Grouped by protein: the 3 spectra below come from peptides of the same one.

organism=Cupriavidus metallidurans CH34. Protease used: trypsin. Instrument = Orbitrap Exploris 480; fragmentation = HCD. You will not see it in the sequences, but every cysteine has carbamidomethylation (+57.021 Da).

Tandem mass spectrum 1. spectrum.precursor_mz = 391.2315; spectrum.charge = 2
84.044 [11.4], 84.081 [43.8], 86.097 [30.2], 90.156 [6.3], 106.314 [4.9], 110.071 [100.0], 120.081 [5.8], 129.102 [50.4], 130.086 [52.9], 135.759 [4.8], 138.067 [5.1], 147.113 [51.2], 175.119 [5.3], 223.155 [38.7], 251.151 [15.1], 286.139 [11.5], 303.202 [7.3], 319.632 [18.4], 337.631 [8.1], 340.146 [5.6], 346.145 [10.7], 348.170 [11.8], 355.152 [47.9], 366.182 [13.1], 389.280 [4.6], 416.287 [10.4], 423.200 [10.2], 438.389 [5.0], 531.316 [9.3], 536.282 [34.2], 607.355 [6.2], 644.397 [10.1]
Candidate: HIDLGVK
How sure: 99%
Assigned peaks: imm(K-NH3) = 84.081, imm(L/I) = 86.097, imm(H) = 110.071, y1-H2O = 129.102, y1-NH3 = 130.086, y1 = 147.113, a2 = 223.155, b2 = 251.151, int(DLG) = 286.139, y3 = 303.202, b3-H2O = 348.170, b3 = 366.182, y4 = 416.287, y5 = 531.316, b5 = 536.282, y6 = 644.397

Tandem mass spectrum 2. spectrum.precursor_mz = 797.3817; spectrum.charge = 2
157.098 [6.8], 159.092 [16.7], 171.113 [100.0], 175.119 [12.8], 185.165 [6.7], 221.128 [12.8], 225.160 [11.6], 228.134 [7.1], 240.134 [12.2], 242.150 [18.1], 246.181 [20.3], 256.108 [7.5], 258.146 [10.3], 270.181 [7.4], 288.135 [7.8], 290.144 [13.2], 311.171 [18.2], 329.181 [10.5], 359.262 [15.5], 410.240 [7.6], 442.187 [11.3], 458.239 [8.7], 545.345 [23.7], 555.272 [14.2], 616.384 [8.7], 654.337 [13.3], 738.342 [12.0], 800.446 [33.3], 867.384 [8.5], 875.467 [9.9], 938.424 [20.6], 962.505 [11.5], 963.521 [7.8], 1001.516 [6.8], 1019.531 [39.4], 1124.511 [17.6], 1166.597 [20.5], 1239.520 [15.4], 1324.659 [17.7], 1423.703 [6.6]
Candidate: GLALDWAEYIGDDR
How sure: 99%
Assigned peaks: imm(W) = 159.092, b2 = 171.113, y1 = 175.119, b3 = 242.150, y2 = 290.144, y6 = 738.342, y7 = 867.384, y8 = 938.424, y9 = 1124.511, y10 = 1239.520

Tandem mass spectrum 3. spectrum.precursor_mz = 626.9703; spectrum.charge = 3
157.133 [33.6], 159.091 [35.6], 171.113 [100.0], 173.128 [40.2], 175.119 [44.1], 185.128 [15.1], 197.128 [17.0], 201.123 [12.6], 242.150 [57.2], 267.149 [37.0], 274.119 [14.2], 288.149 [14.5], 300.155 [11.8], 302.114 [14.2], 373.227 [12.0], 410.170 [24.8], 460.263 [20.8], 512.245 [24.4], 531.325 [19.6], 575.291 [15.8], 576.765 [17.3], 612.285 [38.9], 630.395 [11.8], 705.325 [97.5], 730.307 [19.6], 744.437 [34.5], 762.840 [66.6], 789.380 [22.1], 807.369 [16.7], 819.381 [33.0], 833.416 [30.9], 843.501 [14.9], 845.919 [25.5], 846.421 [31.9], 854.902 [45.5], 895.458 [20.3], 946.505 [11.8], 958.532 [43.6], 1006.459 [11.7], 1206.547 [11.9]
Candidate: GLALDWAEYIGDDRER
How sure: 99%
Assigned peaks: int(LA-CO) = 157.133, imm(W) = 159.091, b2 = 171.113, y1 = 175.119, int(LA) = 185.128, b3 = 242.150, int(DW-CO) = 274.119, y4^2 = 288.149, int(ALD) = 300.155, int(DW) = 302.114, y3 = 460.263, y8^2 = 512.245, y4 = 575.291, y9^2 = 576.765, y10^2 = 612.285, y11^2 = 705.325, y6-NH3 = 730.307, y12^2 = 762.840, y13^2 = 819.381, y14^2 = 854.902, y8-NH3 = 1006.459, y10-NH3 = 1206.547
Looks chimeric with: FFDVNVLSGVR (2+, m/z 626.84): b3 = 410.170, y5 = 531.325, y6 = 630.395, y7 = 744.437, y8 = 843.501, y9 = 958.532

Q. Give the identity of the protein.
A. Competence-damage protein (Rmet_2064, Q1LLN3).

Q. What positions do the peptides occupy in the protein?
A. GLALDWAEYIGDDR (33-46), GLALDWAEYIGDDRER (33-48), HIDLGVK (233-239).

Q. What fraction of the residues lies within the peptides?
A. 23/266 residues (9%).